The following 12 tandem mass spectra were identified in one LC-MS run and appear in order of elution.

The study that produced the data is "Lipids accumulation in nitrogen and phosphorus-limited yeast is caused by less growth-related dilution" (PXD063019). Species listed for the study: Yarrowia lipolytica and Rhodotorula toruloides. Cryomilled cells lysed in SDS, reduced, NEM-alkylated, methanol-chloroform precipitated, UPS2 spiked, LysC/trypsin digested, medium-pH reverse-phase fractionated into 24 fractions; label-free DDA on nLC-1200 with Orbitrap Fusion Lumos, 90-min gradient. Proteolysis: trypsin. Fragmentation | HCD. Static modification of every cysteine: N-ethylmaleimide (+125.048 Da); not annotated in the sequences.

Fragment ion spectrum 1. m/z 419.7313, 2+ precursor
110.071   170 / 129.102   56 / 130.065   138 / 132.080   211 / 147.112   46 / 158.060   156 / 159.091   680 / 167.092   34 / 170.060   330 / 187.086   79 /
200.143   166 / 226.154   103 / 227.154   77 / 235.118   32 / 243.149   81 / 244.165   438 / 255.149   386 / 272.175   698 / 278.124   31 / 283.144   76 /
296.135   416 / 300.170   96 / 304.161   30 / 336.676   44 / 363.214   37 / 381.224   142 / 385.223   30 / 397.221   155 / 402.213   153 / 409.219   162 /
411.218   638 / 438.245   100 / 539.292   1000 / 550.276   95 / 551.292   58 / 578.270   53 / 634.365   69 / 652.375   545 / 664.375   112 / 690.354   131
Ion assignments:
y1 147.112
y2 244.165
y3 381.224
y4 438.245
y5 539.292
y6 652.375
b2 300.170
y1-H2O 129.102
y2-H2O 226.154
y3-H2O 363.214
y6-H2O 634.365
a2 272.175
precursor-NH3²⁺ 411.218
int(HP) 235.118
int(TGH-H2O) 278.124
int(TGH) 296.135
int(LTGH) 409.219
immonium H 110.071
immonium W 159.091
Best candidate: WLTGHPK
Certainty: 99%

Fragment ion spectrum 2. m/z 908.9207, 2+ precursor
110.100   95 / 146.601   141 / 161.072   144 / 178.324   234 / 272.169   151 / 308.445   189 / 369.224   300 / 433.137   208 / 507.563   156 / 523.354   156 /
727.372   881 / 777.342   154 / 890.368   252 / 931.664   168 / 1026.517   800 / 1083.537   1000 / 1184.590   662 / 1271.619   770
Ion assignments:
y2 272.169
y3 369.224
y7 727.372
y10 1026.517
y11 1083.537
y12 1184.590
y13 1271.619
b4 433.137
a2 161.072
Best candidate: GMEDLSTGPTTPSSSPPR
Certainty: 90%

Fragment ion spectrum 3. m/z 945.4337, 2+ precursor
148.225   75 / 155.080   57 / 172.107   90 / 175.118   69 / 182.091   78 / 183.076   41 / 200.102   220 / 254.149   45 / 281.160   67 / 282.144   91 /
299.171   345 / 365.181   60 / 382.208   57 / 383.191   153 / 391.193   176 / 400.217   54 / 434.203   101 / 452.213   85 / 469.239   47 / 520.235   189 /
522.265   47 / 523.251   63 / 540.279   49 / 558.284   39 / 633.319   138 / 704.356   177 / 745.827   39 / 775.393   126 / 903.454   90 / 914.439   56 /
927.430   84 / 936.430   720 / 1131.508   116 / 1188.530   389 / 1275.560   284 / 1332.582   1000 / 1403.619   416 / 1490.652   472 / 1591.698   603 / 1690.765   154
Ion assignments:
y1 175.118
y3 391.193
y4 520.235
y5 633.319
y6 704.356
y7 775.393
y8 903.454
y9 1131.508
y10 1188.530
y11 1275.560
y12 1332.582
y13 1403.619
y14 1490.652
y14²⁺ 745.827
y15 1591.698
y16 1690.765
b2 200.102
b3 299.171
b4 400.217
b6 558.284
b2-H2O 182.091
b2-NH3 183.076
b3-H2O 281.160
b3-NH3 282.144
b4-H2O 382.208
b4-NH3 383.191
b5-H2O 469.239
b6-H2O 540.279
a2 172.107
precursor-H2O²⁺ 936.430
Best candidate: QAVTSAGSGCQAALESER
Certainty: 99%

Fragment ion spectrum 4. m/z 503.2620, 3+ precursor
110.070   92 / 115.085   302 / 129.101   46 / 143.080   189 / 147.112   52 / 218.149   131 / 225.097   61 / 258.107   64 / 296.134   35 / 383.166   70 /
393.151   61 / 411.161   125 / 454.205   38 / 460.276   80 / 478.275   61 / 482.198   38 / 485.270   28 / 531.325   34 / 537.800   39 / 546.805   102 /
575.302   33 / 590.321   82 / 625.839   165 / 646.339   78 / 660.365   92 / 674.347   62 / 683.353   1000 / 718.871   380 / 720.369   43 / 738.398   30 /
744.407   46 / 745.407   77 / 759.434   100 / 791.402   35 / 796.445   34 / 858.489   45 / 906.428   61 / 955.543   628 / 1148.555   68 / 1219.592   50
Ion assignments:
y1 147.112
y2 218.149
y4 460.276
y5 575.302
y6 646.339
y7 745.407
y8 858.489
y9 955.543
y9²⁺ 478.275
y10²⁺ 546.805
y11²⁺ 590.321
y12²⁺ 625.839
y13²⁺ 683.353
y14²⁺ 718.871
b2 143.080
b3 258.107
y1-H2O 129.101
y10-H2O²⁺ 537.800
y13-H2O²⁺ 674.347
a2 115.085
int(SH) 225.097
int(ASH) 296.134
int(DASH) 411.161
immonium H 110.070
Best candidate: AADASHPLVADLEAK
Certainty: 99%

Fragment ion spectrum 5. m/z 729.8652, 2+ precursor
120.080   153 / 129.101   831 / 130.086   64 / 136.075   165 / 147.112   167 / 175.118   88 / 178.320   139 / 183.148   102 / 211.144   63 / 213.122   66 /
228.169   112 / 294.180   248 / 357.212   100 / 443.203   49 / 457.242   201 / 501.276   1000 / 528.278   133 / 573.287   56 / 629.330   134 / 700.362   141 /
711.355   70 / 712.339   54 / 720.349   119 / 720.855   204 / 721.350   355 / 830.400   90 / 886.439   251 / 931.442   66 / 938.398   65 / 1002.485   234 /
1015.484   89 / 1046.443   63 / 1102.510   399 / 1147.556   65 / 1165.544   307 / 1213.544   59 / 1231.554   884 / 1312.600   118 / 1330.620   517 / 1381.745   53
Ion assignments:
y1 147.112
y2 294.180
y3 457.242
y4 528.278
y5 629.330
y6 700.362
y7 886.439
y8 1015.484
y9 1102.510
y10 1231.554
y11 1330.620
b2 228.169
b3 357.212
b5 573.287
b7 830.400
b8 931.442
b9 1002.485
b10 1165.544
b11 1312.600
y1-H2O 129.101
y1-NH3 130.086
y10-H2O 1213.544
b2-NH3 211.144
precursor-H2O²⁺ 720.855
precursor-NH3²⁺ 721.350
immonium F 120.080
immonium Y 136.075
Best candidate: KVESEWATAYFK
Certainty: 99%

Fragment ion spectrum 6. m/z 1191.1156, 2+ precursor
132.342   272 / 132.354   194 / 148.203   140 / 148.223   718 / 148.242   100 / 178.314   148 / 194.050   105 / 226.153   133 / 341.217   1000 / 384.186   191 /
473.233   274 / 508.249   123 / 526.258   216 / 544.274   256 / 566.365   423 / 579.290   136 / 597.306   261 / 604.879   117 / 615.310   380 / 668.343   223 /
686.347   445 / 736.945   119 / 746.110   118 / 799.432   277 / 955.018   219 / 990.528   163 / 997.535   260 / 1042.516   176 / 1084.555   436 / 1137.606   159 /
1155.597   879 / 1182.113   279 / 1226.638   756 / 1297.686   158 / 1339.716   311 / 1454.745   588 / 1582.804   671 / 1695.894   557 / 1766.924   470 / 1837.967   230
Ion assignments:
y3 341.217
y5 566.365
y9 997.535
y10 1084.555
y13 1339.716
y14 1454.745
y15 1582.804
y16 1695.894
y17 1766.924
y18 1837.967
y19²⁺ 955.018
y20²⁺ 990.528
b6 473.233
b7 544.274
b8 615.310
b9 686.347
b10 799.432
b12 1042.516
b13 1155.597
b14 1226.638
b15 1297.686
y2-H2O 226.153
b5-H2O 384.186
b7-H2O 526.258
b8-H2O 597.306
b9-H2O 668.343
b13-H2O 1137.606
precursor-H2O²⁺ 1182.113
Best candidate: AASTAAAAALQDLAASSQSEPKPPK
Certainty: 99%

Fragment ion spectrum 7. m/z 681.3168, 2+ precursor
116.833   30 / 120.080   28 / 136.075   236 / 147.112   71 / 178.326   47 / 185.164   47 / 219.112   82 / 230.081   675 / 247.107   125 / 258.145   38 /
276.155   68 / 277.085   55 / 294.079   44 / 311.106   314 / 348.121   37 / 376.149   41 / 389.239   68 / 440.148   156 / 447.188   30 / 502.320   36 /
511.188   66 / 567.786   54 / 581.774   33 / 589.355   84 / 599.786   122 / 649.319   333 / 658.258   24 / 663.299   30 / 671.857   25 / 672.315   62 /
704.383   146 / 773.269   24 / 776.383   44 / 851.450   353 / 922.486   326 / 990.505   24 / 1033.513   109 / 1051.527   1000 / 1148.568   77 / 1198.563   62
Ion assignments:
y1 147.112
y2 276.155
y3 389.239
y4 502.320
y5 589.355
y6 704.383
y7 851.450
y8 922.486
y9 1051.527
y10 1198.563
y10²⁺ 599.786
b2 311.106
b3 440.148
b4 511.188
b5 658.258
y2-H2O 258.145
y9-H2O 1033.513
y10-CH4SO²⁺ 567.786
b2-CH4SO 247.107
b3-CH4SO 376.149
b4-CH4SO 447.188
precursor-CH4SO²⁺ 649.319
precursor-H2O²⁺ 672.315
int(AF) 219.112
int(M[+15.9949]E) 277.085
int(M[+15.9949]EA) 348.121
immonium F 120.080
immonium Y 136.075
Best candidate: YM[+15.9949]EAFDSLLEK
Certainty: 99%

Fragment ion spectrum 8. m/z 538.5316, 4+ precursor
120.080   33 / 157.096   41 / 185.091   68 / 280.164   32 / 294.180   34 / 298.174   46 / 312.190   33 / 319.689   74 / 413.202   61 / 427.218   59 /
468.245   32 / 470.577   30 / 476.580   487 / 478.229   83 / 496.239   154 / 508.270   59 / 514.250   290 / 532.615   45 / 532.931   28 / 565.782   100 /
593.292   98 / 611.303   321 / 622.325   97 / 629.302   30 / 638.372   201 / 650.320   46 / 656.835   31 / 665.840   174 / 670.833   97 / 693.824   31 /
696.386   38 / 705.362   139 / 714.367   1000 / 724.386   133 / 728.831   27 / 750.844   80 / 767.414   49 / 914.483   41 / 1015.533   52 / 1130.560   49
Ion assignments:
y5 638.372
y5²⁺ 319.689
y6 767.414
y7 914.483
y8 1015.533
y8²⁺ 508.270
y9 1130.560
y9²⁺ 565.782
y10²⁺ 622.325
y11²⁺ 665.840
y12²⁺ 714.367
y12³⁺ 476.580
b2 185.091
b3 298.174
b5 514.250
b6 611.303
b7 724.386
y11-H2O²⁺ 656.835
y12-H2O²⁺ 705.362
b3-H2O 280.164
b5-H2O 496.239
b6-H2O 593.292
a2 157.096
int(PLT-H2O) 294.180
int(PLT) 312.190
int(PSID) 413.202
int(PLTD) 427.218
immonium F 120.080
Best candidate: SPLTDPLPSIDTFEPTHRK
Certainty: 98%

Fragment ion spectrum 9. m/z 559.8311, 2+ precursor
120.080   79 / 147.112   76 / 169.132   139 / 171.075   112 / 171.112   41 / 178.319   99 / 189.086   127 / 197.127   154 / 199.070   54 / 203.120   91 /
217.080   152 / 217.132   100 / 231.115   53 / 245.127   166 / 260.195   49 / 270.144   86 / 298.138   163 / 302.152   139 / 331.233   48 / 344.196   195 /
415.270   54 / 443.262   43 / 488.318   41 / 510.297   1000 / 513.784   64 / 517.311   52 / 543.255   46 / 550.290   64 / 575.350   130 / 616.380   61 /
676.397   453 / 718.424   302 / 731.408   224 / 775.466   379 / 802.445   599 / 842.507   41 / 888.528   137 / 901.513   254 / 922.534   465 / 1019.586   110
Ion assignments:
y4 488.318
y5 575.350
y6 676.397
y7 775.466
y8 922.534
y9 1019.586
y9²⁺ 510.297
b2 197.127
b3 344.196
b4 443.262
a2 169.132
a4 415.270
int(TS-H2O) 171.075
int(TS) 189.086
int(PF-CO) 217.132
int(PF) 245.127
immonium F 120.080
Best candidate: VPFVTSISLR
Certainty: 99%

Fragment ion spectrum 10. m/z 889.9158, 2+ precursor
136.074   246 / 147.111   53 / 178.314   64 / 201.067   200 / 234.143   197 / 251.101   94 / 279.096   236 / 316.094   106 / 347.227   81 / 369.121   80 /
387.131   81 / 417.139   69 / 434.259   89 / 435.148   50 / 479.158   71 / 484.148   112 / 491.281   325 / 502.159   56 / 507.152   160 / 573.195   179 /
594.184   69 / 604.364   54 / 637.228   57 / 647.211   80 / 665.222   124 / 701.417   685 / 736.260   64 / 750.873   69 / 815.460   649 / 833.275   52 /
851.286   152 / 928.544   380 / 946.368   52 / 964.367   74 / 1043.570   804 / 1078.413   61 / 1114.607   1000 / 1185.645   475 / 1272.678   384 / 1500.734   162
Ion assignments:
y1 147.111
y2 234.143
y3 347.227
y4 434.259
y5 491.281
y6 604.364
y7 701.417
y8 815.460
y9 928.544
y10 1043.570
y11 1114.607
y12 1185.645
y13 1272.678
y14 1500.734
y14²⁺ 750.873
b2 279.096
b3 507.152
b4 594.184
b5 665.222
b6 736.260
b7 851.286
b8 964.367
b9 1078.413
b5-H2O 647.211
b7-H2O 833.275
a2 251.101
a3 479.158
a5 637.228
int(CS) 316.094
int(CSA-H2O) 369.121
int(CSA) 387.131
int(DCSA) 502.159
immonium Y 136.074
Best candidate: YDCSAADINPIGSISK
Certainty: 99%

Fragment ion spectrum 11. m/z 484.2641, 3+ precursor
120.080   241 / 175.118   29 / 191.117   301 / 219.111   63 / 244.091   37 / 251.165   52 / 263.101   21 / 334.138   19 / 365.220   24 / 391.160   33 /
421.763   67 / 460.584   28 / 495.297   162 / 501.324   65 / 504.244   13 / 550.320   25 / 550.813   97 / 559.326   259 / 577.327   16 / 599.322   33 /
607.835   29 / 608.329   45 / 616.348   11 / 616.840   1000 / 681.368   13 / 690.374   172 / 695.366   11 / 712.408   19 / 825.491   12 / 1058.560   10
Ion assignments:
y1 175.118
y4 501.324
y4²⁺ 251.165
y5 616.348
y6²⁺ 365.220
y7²⁺ 421.763
y8²⁺ 495.297
y9²⁺ 559.326
y10²⁺ 616.840
y11²⁺ 690.374
y11³⁺ 460.584
b2 219.111
b3 334.138
y5-NH3 599.322
y6-NH3 712.408
y7-NH3 825.491
y9-H2O²⁺ 550.320
y9-NH3²⁺ 550.813
y10-H2O²⁺ 607.835
y10-NH3²⁺ 608.329
y11-H2O²⁺ 681.368
a2 191.117
int(DQ) 244.091
int(FD) 263.101
int(FDQ) 391.160
int(DQFL) 504.244
immonium F 120.080
Best candidate: AFDQFLLDLGRR
Certainty: 99%

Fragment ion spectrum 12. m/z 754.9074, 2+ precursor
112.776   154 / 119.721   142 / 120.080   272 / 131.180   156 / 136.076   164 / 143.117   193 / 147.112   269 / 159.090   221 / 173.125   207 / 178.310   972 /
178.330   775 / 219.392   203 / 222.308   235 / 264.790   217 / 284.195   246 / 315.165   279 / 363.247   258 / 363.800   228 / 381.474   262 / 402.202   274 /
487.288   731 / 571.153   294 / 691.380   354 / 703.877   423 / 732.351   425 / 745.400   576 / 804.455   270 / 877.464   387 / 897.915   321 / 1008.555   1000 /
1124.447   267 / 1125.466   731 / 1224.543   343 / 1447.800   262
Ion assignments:
y1 147.112
y5 487.288
y7 691.380
y8 804.455
y10 1008.555
b4 315.165
b5 402.202
immonium F 120.080
Best candidate: SGVASVGFIGFPSVGK
Certainty: 90%